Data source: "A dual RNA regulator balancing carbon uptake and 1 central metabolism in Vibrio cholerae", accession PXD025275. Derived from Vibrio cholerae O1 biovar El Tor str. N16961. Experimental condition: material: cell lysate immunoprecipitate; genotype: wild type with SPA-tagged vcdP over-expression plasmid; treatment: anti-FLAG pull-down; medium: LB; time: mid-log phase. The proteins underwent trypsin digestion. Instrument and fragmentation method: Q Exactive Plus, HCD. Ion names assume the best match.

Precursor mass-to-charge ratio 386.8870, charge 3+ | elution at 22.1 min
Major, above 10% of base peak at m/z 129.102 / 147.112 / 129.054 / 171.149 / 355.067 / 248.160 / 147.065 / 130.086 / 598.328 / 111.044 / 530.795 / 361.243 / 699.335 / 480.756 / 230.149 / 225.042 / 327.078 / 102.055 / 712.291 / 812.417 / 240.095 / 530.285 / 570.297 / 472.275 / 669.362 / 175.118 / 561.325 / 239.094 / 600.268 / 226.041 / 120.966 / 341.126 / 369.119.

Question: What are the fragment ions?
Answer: 147.112 = y1, 248.160 = y2, 361.243 = y3, 561.325 = y5, 480.756 = y8(2+), 598.328 = b5, 669.362 = b6, 129.102 = y1-H2O, 130.086 = y1-NH3, 230.149 = y2-H2O, 472.275 = y4-H2O, 171.149 = a2, 102.055 = imm. E

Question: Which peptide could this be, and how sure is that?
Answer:
  VVRNEAELTK - 0.99